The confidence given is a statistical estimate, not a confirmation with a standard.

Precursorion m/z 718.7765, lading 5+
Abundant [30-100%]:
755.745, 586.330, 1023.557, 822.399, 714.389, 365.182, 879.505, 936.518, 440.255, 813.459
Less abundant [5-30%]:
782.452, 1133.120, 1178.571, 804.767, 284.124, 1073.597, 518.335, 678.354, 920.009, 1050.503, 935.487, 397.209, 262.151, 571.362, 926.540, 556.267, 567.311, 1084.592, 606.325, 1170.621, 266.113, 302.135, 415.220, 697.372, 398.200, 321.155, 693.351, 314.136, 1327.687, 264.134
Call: KSINYSELDQFPSELEKLISQIQPEVNRER
Estimated confidence: 90%
Mods: none | Theoretical neutral mass: 3588.8424 Da | Precursor mass error: +1.0 ppm | Share of listed intensity explained: 37% | Bond coverage: 10 of 29 | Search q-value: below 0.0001 | Protein: Lymphocyte-specific helicase (Hells, Q60848) | Measured neutral mass: 3588.846 Da | Order taken from the database: K1-Y5, S13-L15, E16-I19, S20-R30
Fragment ions:
678.354 → y11²⁺
920.009 → y15²⁺
1084.592 → y18²⁺
1133.120 → y19²⁺
755.745 → y19³⁺
804.767 → y20³⁺
606.325 → b5
693.351 → b6
822.399 → b7
935.487 → b8
1050.503 → b9
1178.571 → b10
314.136 → internal PSE

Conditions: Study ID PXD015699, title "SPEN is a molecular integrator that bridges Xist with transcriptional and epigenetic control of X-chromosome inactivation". Taxonomy: Mus musculus. Conditions of this sample: material: nuclear extract; extract: GFP-trap immunoprecipitate. Proteins were subjected to digestion with trypsin. Instrument: Q Exactive HF-X, HCD.